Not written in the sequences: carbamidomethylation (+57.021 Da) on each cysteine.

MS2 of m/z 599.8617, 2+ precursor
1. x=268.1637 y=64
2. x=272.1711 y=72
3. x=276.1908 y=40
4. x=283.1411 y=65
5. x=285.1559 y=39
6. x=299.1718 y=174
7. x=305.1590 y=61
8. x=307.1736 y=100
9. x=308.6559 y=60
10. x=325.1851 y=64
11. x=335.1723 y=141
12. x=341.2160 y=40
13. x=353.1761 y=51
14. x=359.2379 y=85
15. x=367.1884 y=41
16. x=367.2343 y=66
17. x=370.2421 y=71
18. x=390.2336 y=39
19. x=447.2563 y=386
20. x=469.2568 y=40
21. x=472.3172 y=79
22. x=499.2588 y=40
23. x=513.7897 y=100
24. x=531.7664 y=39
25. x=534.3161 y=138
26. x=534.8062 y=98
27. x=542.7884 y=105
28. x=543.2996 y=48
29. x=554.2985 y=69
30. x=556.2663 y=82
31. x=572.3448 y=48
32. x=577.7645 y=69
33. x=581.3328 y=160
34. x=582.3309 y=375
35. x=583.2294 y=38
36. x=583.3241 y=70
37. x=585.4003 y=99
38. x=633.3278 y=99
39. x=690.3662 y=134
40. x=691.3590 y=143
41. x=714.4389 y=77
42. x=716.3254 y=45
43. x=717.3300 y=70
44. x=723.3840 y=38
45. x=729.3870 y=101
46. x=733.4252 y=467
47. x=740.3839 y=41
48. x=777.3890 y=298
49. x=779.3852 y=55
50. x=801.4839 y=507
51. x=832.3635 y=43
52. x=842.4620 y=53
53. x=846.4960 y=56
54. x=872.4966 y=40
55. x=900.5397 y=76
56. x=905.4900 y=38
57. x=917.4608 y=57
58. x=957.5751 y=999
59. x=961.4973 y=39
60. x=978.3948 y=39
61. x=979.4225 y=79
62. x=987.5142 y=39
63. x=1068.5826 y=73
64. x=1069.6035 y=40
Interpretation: LQGVSELIIAR (prob. 0.50) / LQGVSELILAR (prob. 0.50)
Leucine and isoleucine cannot be told apart here.
Precursor neutral mass: 1197.709 Da
Peak assignments (top candidate):
359.2379: y3 +IAR
472.3172: y4 +I
585.4003: y5 +L
714.4389: y6 +E
801.4839: y7 +S
900.5397: y8 +V
957.5751: y9 +G
299.1718: b3 +LQG
1068.5826: y10-17
534.3161: y10-18(2+)
534.8062: y10-17(2+)

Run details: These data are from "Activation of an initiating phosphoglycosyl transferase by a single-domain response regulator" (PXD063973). This sample is of Myxococcus xanthus DK 1622 origin. Sample details: strain: DK1622 background; material: cells. The peptides come from proteins digested with trypsin. The instrument was Orbitrap Exploris 480, and the fragmentation method was HCD.